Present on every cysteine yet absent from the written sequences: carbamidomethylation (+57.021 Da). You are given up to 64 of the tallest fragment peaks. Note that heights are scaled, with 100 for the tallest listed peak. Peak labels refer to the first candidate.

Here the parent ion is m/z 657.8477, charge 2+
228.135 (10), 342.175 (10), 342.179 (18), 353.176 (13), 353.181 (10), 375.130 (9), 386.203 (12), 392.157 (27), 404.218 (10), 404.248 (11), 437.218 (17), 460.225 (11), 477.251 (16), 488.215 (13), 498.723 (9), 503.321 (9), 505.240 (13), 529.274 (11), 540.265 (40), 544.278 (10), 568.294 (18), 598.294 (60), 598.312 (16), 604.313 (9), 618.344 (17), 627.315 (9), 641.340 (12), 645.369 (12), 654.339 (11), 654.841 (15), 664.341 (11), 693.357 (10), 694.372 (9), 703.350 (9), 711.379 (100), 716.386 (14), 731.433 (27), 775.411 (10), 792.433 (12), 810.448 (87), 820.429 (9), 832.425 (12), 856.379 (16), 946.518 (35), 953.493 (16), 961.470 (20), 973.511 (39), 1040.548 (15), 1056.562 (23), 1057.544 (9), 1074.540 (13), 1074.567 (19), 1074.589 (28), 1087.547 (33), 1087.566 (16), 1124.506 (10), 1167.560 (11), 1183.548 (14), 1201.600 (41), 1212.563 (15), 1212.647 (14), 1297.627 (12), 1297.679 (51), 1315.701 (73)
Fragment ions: 404.218 (y3), 598.294 (y5), 711.379 (y6), 810.448 (y7), 973.511 (y8), 1087.547 (y9), 544.278 (y9(2+)), 1201.600 (y10), 228.135 (b2), 342.179 (b3), 505.240 (b4), 604.313 (b5), 386.203 (y3-H2O), 693.357 (y6-H2O), 792.433 (y7-H2O), 488.215 (b4-NH3), 392.157 (int NNY), 437.218 (int LGHE)
ID: INNYVLGHEQK
Posterior probability: 99%
Lower-ranked matches: none
Formula: C58H91N17O18
Calculated mass: 1313.6728 Da
Error: +6.1 ppm
Backbone bonds with an ion: 7 of 10
From protein: DUF922 domain-containing protein (D1632_09950, A0A3M7LCZ0)
Residues: 87-97
Observed mass: 1313.681 Da
Residues the ladder does not order: G7-H8, E9-K11

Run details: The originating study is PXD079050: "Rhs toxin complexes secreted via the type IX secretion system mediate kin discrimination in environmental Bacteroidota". Sample organism: Chryseobacterium nematophagum. Experimental condition: material: culture supernatant (secreted proteins); time: overnight culture; extract: TCA precipitation. Proteolysis was carried out with trypsin. These spectra were measured on timsTOF HT.